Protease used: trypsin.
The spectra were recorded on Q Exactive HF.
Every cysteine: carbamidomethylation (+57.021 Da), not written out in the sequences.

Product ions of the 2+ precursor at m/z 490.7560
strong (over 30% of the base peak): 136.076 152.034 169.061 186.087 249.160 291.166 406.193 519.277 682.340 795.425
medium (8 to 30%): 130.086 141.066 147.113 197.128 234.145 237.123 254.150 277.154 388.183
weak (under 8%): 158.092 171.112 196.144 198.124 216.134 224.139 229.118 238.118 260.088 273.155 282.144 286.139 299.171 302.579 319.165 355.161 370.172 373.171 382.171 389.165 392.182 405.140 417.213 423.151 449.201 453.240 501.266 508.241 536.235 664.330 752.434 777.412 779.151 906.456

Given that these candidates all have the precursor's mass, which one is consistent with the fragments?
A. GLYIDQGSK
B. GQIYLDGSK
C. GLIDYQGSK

B fits best. Matched b and y ions by option: 4 for A, 9 for B and 4 for C.

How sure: 99%
Peak annotations: y(1)-NH3 = 130.086; Y immonium = 136.076; y(1) = 147.113; a(2) = 158.092; b(2)-NH3 = 169.061; b(2) = 186.087; y(2)-H2O = 216.134; LD internal = 229.118; y(2) = 234.145; IY-CO internal = 249.160; DGS internal = 260.088; y(3)-H2O = 273.155; IY internal = 277.154; b(3)-NH3 = 282.144; LDG internal = 286.139; y(3) = 291.166; b(3) = 299.171; LDGS internal = 373.171; y(4)-H2O = 388.183; y(4)-NH3 = 389.165; YLD internal = 392.182; y(4) = 406.193; YLDG internal = 449.201; y(8)-H2O^2 = 453.240; y(5)-H2O = 501.266; y(5) = 519.277; y(6)-H2O = 664.330; y(6) = 682.340; y(7)-H2O = 777.412; y(7) = 795.425; y(8)-NH3 = 906.456